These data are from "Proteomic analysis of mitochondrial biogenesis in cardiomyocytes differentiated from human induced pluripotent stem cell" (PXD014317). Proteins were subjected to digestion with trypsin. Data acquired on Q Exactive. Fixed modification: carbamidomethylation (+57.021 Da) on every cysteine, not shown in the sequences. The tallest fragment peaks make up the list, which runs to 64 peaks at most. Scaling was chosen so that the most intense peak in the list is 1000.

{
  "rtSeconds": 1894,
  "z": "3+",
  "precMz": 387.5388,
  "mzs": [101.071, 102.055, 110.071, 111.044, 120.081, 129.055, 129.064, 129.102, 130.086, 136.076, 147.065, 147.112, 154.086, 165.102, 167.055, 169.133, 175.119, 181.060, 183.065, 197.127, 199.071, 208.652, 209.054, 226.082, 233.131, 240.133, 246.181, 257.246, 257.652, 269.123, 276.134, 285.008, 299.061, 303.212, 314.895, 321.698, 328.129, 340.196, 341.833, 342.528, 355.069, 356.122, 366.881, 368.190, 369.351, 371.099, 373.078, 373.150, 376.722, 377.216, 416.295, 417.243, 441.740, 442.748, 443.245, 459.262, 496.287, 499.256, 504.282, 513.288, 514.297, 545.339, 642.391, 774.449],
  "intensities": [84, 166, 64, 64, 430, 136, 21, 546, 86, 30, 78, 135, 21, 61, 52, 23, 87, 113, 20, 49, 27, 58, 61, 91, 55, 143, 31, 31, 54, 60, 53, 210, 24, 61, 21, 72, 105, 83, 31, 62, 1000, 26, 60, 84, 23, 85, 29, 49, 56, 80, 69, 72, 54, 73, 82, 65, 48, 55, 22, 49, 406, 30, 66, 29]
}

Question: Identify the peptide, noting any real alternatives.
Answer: ENFQKPGNVK
Estimated confidence: very high, 99%

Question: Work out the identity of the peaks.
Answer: Q immonium (101.071), a1 (102.055), F immonium (120.081), y1-H2O (129.102), y1-NH3 (130.086), y1 (147.112), b2-H2O (226.082), y2 (246.181), y5 2+ (257.652), int(PGN) (269.123), y6 2+ (321.698), int(PGNV) (368.190), b3-H2O (373.150), y7-NH3 2+ (377.216), y4 (417.243), y8 2+ (459.262), y5 (514.297), y6 (642.391)

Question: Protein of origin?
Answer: MICOS complex subunit MIC26 (APOO, Q9BUR5, Homo sapiens), residues 183 to 192.